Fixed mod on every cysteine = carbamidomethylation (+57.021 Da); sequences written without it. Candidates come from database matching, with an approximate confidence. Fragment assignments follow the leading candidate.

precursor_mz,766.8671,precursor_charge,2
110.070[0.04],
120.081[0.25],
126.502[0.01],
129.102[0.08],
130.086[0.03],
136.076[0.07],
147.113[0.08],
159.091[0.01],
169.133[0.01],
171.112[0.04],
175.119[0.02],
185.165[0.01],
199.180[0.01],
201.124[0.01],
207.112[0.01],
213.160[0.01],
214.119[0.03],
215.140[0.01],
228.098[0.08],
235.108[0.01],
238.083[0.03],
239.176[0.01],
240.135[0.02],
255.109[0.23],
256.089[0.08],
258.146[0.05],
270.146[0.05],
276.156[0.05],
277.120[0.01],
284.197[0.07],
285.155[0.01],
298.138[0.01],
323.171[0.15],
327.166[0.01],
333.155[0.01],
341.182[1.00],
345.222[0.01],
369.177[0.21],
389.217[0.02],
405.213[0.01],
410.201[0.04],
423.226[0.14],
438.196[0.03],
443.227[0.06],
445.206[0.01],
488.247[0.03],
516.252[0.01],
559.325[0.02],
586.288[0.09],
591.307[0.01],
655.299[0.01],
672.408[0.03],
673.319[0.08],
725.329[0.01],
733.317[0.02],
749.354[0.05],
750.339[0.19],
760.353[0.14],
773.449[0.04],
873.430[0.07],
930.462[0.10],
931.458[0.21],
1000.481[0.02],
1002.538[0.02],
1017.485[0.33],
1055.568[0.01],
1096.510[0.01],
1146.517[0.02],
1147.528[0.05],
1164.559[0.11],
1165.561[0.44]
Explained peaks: {"y1 +K": 147.11, "y2 +E": 276.16, "y3 +F": 423.23, "y4 +Y": 586.29, "y5 +S": 673.32, "y6 +S": 760.35, "y7 +L": 873.43, "y8 +G": 930.46, "y9 +S": 1017.49, "y10 +F": 1164.56, "b3 +AN[Ammonia-loss]S": 256.09, "b4 +L": 369.18, "b5 +F": 516.25, "y1-H2O": 129.10, "y1-NH3": 130.09, "y2-H2O": 258.15, "y3-H2O": 405.21, "y5-H2O": 655.30, "y10-NH3": 1147.53, "b3-H2O": 238.08, "a3": 228.10, "a4": 341.18, "a5": 488.25, "internal N[Ammonia-loss]SL": 298.14, "internal N[Ammonia-loss]SLF": 445.21, "imm(F)": 120.08, "imm(Y)": 136.08}
Candidate: AN[Ammonia-loss]SLFSGLSSYFEK [70%]
Precursor neutral mass: 1531.720 Da

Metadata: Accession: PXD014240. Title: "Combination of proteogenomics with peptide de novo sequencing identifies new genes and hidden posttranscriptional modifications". The sample was prepared from Sordaria macrospora. Experimental condition: strain: R19027 (wild type); genotype: wild type; genome: PRJNA391581; material: mycelium; time: 7 days; medium: BMM liquid medium; method: trypsin digestion, pH 8. The protease used was trypsin.